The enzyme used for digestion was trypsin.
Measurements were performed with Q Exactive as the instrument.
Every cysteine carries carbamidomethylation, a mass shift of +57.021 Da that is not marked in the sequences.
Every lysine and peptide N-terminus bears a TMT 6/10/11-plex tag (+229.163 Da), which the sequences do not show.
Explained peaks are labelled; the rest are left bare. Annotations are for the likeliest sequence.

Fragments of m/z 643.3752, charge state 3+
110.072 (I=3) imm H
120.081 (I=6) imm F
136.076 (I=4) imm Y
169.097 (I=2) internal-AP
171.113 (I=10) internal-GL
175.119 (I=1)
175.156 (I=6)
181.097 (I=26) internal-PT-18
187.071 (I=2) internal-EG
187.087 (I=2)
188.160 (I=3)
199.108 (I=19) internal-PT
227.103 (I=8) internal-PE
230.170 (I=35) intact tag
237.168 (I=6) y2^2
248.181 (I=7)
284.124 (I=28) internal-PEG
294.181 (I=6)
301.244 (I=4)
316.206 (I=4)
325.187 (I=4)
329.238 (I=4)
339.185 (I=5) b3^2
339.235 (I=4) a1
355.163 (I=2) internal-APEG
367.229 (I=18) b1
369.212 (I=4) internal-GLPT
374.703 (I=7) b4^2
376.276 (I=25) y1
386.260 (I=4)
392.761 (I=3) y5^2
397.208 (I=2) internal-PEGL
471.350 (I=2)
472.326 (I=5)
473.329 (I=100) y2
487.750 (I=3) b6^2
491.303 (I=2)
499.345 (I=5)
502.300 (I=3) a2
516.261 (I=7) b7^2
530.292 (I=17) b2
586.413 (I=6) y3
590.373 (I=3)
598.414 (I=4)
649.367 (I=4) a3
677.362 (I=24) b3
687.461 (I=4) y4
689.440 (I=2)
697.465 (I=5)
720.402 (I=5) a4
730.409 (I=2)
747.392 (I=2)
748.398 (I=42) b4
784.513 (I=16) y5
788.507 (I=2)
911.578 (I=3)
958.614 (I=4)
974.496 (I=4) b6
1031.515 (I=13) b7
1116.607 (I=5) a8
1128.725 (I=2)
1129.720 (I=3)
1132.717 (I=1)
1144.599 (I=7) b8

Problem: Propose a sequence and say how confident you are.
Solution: HYFAPEGLPTIPK
Est. probability: 0.99